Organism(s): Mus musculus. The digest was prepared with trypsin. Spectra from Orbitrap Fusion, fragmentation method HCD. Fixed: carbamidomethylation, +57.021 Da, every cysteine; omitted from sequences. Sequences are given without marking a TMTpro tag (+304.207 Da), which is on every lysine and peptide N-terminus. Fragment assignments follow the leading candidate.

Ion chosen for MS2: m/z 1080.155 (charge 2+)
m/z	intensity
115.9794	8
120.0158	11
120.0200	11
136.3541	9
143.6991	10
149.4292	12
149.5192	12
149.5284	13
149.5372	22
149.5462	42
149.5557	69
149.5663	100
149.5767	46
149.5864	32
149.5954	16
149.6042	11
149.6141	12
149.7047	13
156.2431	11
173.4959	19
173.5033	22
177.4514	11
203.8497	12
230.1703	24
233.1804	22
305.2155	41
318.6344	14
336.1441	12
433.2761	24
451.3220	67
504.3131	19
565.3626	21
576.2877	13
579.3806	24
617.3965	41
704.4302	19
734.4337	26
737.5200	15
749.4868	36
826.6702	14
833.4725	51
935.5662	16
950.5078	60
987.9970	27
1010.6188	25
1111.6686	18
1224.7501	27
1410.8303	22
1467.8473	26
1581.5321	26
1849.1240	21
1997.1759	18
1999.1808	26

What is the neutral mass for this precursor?
2158.295 Da, calculated as (m/z − 1.00728) × 2.

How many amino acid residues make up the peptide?
Peptide length = 11 residues.

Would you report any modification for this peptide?
None to report.

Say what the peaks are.
451.3220 -> y1; 579.3806 -> y2; 749.4868 -> y4; 935.5662 -> y5; 737.5200 -> b1; 1010.6188 -> b4; 1111.6686 -> b5; 1224.7501 -> b6; 1410.8303 -> b7; 1467.8473 -> b8; 734.4337 -> b8 2+; 305.2155 -> tag ion

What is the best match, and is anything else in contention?
1. KSADTLWGIQK - 0.99